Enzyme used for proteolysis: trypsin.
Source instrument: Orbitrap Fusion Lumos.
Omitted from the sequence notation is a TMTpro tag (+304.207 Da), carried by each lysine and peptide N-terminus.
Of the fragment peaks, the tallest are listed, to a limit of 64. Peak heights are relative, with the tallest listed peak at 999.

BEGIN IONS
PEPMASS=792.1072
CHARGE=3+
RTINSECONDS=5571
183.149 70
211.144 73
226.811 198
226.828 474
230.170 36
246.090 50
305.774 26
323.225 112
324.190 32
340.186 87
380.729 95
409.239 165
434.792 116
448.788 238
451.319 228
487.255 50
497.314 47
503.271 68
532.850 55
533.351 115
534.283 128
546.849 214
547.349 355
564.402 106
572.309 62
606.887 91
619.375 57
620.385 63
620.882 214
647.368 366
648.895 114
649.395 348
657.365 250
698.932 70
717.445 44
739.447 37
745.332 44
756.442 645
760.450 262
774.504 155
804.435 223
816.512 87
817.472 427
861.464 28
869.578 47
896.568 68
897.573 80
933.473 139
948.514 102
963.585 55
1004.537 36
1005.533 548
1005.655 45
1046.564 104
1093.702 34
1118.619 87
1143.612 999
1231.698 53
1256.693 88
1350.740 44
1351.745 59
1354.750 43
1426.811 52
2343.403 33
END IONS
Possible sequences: {"S(fo)NLIGMGILPLEFPQGVTR": "probable"}
Monoisotopic mass: 2373.3051 Da
Precursor error: -2.2 ppm
Backbone bonds with an ion: 12 of 18
Order taken from the database: S1-N2, P14-R19
Peak assignments: 183.149: internal LP-28, 211.144: internal LP, 246.090: internal GMG, 340.186: internal PLE, 487.255: internal PLEF, 534.283: b2, 572.309: y10(2+), 619.375: a3, 647.368: b3, 657.365: y6, 760.450: b4, 804.435: y7, 817.472: b5, 933.473: y8, 948.514: b6, 1005.533: b7, 1046.564: y9, 1118.619: b8, 1143.612: y10, 1231.698: b9, 1256.693: y11, 1426.811: y13